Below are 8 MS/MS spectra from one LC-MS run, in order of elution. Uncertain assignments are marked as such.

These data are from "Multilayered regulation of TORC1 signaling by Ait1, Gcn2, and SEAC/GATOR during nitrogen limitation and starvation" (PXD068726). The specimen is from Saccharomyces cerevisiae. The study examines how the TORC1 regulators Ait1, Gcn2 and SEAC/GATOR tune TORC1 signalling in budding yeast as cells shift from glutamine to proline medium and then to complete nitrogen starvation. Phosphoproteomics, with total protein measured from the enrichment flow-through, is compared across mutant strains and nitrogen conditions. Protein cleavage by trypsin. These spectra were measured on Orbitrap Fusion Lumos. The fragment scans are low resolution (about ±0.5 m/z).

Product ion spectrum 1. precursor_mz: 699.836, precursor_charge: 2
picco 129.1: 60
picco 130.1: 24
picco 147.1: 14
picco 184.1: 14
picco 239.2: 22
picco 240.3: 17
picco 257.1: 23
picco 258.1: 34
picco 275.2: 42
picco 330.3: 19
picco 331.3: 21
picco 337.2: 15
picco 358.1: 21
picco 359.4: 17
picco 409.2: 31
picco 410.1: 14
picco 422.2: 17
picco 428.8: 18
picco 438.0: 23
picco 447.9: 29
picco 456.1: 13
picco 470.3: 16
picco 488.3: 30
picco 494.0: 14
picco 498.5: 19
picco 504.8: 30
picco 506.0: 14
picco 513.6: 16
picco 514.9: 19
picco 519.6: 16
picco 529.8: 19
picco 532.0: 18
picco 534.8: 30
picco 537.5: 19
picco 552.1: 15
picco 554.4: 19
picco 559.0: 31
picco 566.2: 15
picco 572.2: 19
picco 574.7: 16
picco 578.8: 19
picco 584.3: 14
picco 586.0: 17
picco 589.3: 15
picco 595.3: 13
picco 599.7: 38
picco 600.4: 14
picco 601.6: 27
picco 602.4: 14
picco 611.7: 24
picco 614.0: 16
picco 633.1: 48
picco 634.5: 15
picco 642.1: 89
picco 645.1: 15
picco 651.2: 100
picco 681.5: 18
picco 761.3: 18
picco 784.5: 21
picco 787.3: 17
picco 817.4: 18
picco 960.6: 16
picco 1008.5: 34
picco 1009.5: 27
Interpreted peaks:
| m/z | ion |
|---|---|
| 147.1 | y1 |
| 275.2 | y2 |
| 633.1 | y5 |
| 761.3 | y6 |
| 578.8 | y9(2+) |
| 129.1 | y1-18 |
| 257.1 | y2-18 |
| 651.2 | precursor-98(2+) |
Call: EIS(+79.97)DIKKDDQK
Estimated confidence: firm, 99%
Monoisotopic mass: 1397.6439 Da
Cleavages seen: 5 of 10
From protein: RNA polymerase II degradation factor 1 (DEF1, P35732)
Order not shown by the fragments: E1-I2, S3-I5, K7-D9

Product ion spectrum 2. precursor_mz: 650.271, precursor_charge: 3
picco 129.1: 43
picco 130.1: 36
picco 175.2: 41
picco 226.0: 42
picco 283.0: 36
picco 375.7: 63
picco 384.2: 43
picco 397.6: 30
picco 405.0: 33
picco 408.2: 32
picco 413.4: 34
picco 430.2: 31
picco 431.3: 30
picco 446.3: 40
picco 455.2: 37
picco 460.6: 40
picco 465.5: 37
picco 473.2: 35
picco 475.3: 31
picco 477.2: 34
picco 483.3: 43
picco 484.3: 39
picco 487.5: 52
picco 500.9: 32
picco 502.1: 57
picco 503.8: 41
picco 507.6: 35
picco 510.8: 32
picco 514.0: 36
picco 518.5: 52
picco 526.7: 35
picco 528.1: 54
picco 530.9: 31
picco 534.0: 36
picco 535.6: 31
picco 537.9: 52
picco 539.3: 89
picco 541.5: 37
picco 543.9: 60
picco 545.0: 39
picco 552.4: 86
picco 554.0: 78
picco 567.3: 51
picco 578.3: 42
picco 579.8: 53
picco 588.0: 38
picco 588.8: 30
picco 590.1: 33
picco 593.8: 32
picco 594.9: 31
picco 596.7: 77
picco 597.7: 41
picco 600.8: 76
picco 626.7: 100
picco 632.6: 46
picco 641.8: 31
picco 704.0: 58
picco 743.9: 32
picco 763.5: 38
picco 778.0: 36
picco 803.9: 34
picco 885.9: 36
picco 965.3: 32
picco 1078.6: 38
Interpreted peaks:
| m/z | ion |
|---|---|
| 175.2 | y1 |
| 539.3 | y4 |
| 763.5 | y6 |
| 1078.6 | y9 |
| 596.7 | y10(2+) |
| 704.0 | y12(2+) |
| 593.8 | b11(2+) |
Call: SS(+79.97)SSNTLNNNSHSYSNR
Estimated confidence: speculative, 25%
Also possible: S(+79.97)SSSNTLNNNSHSYSNR, speculative, 25%; SSS(+79.97)SNTLNNNSHSYSNR, speculative, 20%; SSSSNTLNNNS(+79.97)HSYSNR, speculative, 10%; other, speculative, 20%
From protein: Arrestin-related trafficking adapter 5 (ART5, P53244)

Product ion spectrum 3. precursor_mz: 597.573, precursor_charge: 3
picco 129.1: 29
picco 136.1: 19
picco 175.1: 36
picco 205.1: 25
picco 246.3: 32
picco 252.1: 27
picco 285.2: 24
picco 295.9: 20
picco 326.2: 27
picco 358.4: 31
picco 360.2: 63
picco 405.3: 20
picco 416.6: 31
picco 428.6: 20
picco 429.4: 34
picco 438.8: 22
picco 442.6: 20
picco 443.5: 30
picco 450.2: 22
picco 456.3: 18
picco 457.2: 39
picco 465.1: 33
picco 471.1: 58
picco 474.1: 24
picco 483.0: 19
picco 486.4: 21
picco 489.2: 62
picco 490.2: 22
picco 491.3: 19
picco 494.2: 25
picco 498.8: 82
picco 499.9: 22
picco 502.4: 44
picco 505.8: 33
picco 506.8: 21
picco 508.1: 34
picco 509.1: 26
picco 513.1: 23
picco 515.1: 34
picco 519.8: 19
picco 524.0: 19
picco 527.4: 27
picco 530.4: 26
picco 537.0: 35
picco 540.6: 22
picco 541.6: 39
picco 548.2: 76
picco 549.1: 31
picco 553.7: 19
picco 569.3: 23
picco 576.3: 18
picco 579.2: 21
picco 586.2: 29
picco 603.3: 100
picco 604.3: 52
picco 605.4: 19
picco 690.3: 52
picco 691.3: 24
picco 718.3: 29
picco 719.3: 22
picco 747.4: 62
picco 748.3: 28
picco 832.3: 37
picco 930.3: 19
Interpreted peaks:
| m/z | ion |
|---|---|
| 175.1 | y1 |
| 246.3 | y2 |
| 360.2 | y3 |
| 489.2 | y4 |
| 603.3 | y5 |
| 690.3 | y6 |
| 747.4 | y7 |
| 930.3 | b7 |
| 457.2 | b4-98 |
| 718.3 | b6-98 |
| 832.3 | b7-98 |
| 416.6 | b7-98(2+) |
| 502.4 | b9-98(2+) |
| 136.1 | immonium Y |
| 490.2 | y4 isotope |
| 604.3 | y5 isotope |
| 691.3 | y6 isotope |
| 748.3 | y7 isotope |
Call: S(+79.97)YSHFNNNGSNENAR
Estimated confidence: tentative, 60%
Also possible: SYS(+79.97)HFNNNGSNENAR, tentative, 40%
From protein: Flavin carrier protein 2 (FLC2, P39719)

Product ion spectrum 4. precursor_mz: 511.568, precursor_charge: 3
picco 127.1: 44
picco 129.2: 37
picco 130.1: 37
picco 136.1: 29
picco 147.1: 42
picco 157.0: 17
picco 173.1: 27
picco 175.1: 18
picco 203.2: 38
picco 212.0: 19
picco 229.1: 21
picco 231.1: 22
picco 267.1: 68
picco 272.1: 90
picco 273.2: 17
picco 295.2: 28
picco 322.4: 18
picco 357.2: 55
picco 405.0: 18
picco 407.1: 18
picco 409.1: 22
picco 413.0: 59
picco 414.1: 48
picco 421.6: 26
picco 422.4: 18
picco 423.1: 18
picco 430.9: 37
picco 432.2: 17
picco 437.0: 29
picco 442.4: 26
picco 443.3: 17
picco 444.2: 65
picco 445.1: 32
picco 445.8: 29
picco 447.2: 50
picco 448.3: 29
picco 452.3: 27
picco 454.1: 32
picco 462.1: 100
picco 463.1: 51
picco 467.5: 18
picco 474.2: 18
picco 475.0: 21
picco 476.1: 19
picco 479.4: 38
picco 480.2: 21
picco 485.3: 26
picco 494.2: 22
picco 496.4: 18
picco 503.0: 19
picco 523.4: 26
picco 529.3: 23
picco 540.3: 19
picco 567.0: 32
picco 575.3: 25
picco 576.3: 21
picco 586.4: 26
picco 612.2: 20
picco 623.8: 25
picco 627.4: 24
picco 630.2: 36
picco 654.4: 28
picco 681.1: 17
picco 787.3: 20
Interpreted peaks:
| m/z | ion |
|---|---|
| 147.1 | y1 |
| 357.2 | y3 |
| 444.2 | y4 |
| 654.4 | y6 |
| 523.4 | y9(2+) |
| 567.0 | y10(2+) |
| 623.8 | y11(2+) |
| 681.1 | y12(2+) |
| 173.1 | b2 |
| 575.3 | b6 |
| 129.2 | y1-18 |
| 496.4 | b10-98(2+) |
| 479.4 | precursor-98(3+) |
Call: GDNNSSHS(+79.97)PISPLK
Estimated confidence: good, 95%
Monoisotopic mass: 1531.6668 Da
Cleavages seen: 9 of 13
From protein: Protein SGT1 (SGT1, Q08446)
Order not shown by the fragments: G1-D2, H7-S8, P9-I10, P12-L13

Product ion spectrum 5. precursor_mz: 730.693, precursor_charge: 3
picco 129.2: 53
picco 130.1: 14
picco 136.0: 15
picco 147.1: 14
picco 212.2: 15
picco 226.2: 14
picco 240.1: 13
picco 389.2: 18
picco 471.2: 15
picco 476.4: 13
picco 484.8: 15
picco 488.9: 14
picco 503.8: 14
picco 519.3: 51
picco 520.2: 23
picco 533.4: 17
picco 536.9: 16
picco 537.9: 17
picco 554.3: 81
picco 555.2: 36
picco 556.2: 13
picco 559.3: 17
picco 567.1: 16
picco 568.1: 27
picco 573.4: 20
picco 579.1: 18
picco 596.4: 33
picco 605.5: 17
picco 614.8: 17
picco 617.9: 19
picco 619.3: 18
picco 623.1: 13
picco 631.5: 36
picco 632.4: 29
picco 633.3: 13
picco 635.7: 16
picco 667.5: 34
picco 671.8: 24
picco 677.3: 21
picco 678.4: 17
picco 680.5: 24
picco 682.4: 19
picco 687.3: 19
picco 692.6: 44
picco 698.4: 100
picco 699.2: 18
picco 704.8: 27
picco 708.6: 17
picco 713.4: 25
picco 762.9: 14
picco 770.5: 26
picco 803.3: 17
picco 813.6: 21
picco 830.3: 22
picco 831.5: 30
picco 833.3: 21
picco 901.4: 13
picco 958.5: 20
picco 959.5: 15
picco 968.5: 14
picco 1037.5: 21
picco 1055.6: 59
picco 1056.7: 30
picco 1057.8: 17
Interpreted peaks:
| m/z | ion |
|---|---|
| 554.3 | y5 |
| 667.5 | y6 |
| 830.3 | y7 |
| 901.4 | y8 |
| 958.5 | y9 |
| 1055.6 | y10 |
| 680.5 | y12(2+) |
| 831.5 | b8 |
| 968.5 | b9 |
| 484.8 | b9(2+) |
| 631.5 | y12-98(2+) |
| 1037.5 | b10-98 |
| 519.3 | b10-98(2+) |
| 559.3 | b10-18(2+) |
| 596.4 | b12-98(2+) |
| 713.4 | b14-98(2+) |
| 129.2 | a1 |
| 568.1 | b10(2+) or b11-98(2+) |
| 698.4 | precursor-98(3+) |
| 136.0 | immonium Y |
| 555.2 | y5 isotope |
| 1056.7 | y10 isotope |
Call: RGSTTTVQHS(+79.97)PGAYIPPNAR
Estimated confidence: good, 90%
Monoisotopic mass: 2189.0379 Da
Cleavages seen: 8 of 19
From protein: Serine/threonine-protein kinase KSP1 (KSP1, P38691)
Order not shown by the fragments: R1-Q8, P16-R20

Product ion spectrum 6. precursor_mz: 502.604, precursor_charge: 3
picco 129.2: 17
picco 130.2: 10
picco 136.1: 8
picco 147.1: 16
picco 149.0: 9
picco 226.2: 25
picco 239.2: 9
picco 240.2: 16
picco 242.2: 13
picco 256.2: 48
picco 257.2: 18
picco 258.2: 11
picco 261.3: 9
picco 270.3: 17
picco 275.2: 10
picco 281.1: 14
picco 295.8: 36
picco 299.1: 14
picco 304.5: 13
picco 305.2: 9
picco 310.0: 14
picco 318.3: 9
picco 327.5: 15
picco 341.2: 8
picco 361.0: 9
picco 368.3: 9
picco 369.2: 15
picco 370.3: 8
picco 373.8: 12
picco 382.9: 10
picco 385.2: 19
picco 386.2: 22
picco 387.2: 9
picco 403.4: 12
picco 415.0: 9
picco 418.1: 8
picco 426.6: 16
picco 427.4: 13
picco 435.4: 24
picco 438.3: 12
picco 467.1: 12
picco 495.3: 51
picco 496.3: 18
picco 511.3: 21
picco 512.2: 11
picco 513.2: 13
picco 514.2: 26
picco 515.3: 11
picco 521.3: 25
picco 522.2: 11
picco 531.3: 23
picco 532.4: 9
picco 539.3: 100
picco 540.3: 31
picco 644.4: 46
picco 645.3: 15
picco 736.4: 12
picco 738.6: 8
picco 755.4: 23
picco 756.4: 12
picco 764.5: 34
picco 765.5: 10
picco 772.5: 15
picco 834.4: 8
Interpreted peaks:
| m/z | ion |
|---|---|
| 147.1 | y1 |
| 275.2 | y2 |
| 403.4 | y3 |
| 531.3 | y4 |
| 644.4 | y5 |
| 772.5 | y6 |
| 435.4 | y7(2+) |
| 136.1 | b2(2+) |
| 369.2 | b3 |
| 385.2 | y3-18 |
| 386.2 | y3-17 |
| 539.3 | b5-98 |
| 764.5 | b7-98 |
| 382.9 | b7-98(2+) |
| 242.2 | a2 |
| 341.2 | a3 |
| 270.3 | b5-98(2+) or b2 |
| 532.4 | y4 isotope |
| 540.3 | b5-98 isotope |
| 645.3 | y5 isotope |
| 765.5 | b7-98 isotope |
Call: RIVST(+79.97)PQIQQQK
Estimated confidence: tentative, 60%
Also possible: RIVS(+79.97)TPQIQQQK, speculative, 35%
From protein: Vacuolar protein sorting-associated protein 53 (VPS53, P47061)

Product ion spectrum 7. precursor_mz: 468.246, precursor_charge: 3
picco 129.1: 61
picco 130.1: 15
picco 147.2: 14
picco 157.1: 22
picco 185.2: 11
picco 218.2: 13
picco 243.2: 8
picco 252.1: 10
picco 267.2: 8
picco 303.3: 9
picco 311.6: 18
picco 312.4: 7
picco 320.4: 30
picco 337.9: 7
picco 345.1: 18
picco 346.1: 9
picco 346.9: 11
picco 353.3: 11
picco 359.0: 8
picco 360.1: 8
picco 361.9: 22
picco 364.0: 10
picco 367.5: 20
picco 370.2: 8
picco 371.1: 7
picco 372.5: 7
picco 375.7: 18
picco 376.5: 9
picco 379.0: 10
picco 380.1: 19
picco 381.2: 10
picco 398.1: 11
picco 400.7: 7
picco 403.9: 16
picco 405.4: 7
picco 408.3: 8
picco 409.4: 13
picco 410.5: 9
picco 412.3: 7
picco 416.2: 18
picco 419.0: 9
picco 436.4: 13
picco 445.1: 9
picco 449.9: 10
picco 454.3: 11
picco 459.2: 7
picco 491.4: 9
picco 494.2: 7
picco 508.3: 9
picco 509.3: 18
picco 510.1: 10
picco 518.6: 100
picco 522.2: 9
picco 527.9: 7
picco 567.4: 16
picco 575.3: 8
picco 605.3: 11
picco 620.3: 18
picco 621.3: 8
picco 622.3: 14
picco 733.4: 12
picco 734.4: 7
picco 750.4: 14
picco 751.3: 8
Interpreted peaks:
| m/z | ion |
|---|---|
| 147.2 | y1 |
| 218.2 | y2 |
| 416.2 | y4 |
| 454.3 | y8(2+) |
| 567.4 | y10(2+) |
| 157.1 | b2 |
| 243.2 | y5-98(2+) |
| 405.4 | y8-98(2+) |
| 129.1 | a2 or y1-18 |
| 518.6 | y10-98(2+) or y9(2+) |
Call: GVIPERAPS(+79.97)PTAK
Estimated confidence: firm, 99%
Monoisotopic mass: 1401.7017 Da
Cleavages seen: 6 of 12
From protein: Phosducin-like protein 2 (PLP2, Q12017)
Order not shown by the fragments: G1-V2, P4-E5, R6-S9, P10-T11

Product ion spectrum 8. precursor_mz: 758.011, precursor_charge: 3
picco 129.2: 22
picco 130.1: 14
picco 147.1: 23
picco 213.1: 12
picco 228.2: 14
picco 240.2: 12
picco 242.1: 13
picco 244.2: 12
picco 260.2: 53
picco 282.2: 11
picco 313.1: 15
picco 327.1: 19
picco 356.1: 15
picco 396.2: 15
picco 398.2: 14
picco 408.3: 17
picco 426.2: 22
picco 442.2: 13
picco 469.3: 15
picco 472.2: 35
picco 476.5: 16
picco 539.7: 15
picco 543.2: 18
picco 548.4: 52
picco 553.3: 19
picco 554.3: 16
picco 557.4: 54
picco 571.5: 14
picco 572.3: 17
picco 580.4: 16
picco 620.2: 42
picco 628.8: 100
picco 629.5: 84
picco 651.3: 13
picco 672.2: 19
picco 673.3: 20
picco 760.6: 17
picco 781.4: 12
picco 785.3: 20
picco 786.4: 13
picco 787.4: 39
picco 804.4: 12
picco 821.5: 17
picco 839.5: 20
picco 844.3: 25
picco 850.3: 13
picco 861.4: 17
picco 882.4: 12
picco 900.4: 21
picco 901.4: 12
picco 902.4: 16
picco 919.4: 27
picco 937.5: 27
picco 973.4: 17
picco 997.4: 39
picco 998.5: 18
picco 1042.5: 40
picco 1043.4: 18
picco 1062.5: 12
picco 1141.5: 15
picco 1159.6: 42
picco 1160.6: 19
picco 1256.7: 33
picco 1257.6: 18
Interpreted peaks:
| m/z | ion |
|---|---|
| 147.1 | y1 |
| 260.2 | y2 |
| 472.2 | y4 |
| 673.3 | y6 |
| 861.4 | y8 |
| 1062.5 | y10 |
| 1159.6 | y11 |
| 580.4 | y11(2+) |
| 1256.7 | y12 |
| 628.8 | y12(2+) |
| 844.3 | b8 |
| 557.4 | b11(2+) |
| 571.5 | y11-18(2+) |
| 572.3 | b6-98 |
| 548.4 | b11-18(2+) |
| 900.4 | b19-98(2+) |
| 1160.6 | y11 isotope |
| 1257.6 | y12 isotope |
Call: SSTS(+79.97)VQSSATPPSNTSSNPDIK
Estimated confidence: speculative, 30%
Also possible: S(+79.97)STSVQSSATPPSNTSSNPDIK, speculative, 20%; SS(+79.97)TSVQSSATPPSNTSSNPDIK, speculative, 10%; SSTSVQSSAT(+79.97)PPSNTSSNPDIK, speculative, 10%; other, speculative, 30%